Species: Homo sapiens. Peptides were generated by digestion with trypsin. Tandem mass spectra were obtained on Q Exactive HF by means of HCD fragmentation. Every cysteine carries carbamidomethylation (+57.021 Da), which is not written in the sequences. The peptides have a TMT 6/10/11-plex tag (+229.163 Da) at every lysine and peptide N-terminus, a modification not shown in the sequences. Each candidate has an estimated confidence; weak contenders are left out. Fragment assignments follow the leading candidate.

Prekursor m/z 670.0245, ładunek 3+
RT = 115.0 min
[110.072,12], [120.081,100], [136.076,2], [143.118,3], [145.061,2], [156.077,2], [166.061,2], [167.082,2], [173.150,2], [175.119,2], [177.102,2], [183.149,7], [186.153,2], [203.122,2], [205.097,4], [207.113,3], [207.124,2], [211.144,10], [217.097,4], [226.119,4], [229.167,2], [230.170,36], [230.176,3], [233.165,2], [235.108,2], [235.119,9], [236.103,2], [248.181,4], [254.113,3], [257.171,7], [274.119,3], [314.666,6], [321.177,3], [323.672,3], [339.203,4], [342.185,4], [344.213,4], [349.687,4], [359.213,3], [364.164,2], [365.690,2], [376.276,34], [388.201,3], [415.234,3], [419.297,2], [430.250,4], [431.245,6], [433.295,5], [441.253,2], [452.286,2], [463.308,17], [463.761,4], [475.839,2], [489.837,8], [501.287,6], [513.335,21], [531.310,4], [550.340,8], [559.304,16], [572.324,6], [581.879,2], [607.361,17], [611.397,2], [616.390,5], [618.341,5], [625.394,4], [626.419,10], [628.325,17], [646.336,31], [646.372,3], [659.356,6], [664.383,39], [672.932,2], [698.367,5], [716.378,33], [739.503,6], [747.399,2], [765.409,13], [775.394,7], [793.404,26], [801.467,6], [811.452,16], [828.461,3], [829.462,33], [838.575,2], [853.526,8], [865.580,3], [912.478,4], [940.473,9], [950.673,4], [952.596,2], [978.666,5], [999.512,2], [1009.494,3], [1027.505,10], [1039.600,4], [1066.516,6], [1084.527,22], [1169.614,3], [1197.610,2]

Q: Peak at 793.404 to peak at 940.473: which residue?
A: The interval measures 147.069 and matches phenylalanine (F), residue mass 147.068.

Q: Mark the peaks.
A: 120.081: immonium F; 145.061: int(SG); 177.102: int(FG-CO); 205.097: int(FG); 207.113: int(SF-CO); 217.097: int(SF-H2O); 230.170: tag ion; 235.108: int(SF); 344.213: b1; 376.276: y1; 431.245: b2; 463.308: y2; 531.310: a3; 550.340: y3; 559.304: b3; 607.361: y4; 618.341: a4; 628.325: b4-H2O; 646.336: b4; 646.372: y5-H2O; 664.383: y5; 716.378: y12-H2O^2; 765.409: a5; 775.394: b5-H2O; 793.404: b5; 811.452: y6; 912.478: a6; 940.473: b6; 999.512: a7; 1009.494: b7-H2O; 1027.505: b7; 1066.516: b8-H2O; 1084.527: b8; 1169.614: a9; 1197.610: b9

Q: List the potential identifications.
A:
#1 NSQSFFSGLFGGSSK [very high, 99%]

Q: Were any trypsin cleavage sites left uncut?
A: No site was missed.

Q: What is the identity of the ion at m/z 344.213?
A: The m/z 344.213 peak is b1, meaning the first residue (N), charge 1+.

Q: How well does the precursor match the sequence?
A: The error is +2.5 ppm, given a calculated m/z of 670.0229.

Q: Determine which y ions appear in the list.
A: y1, y2, y3, y4, y5 and y6.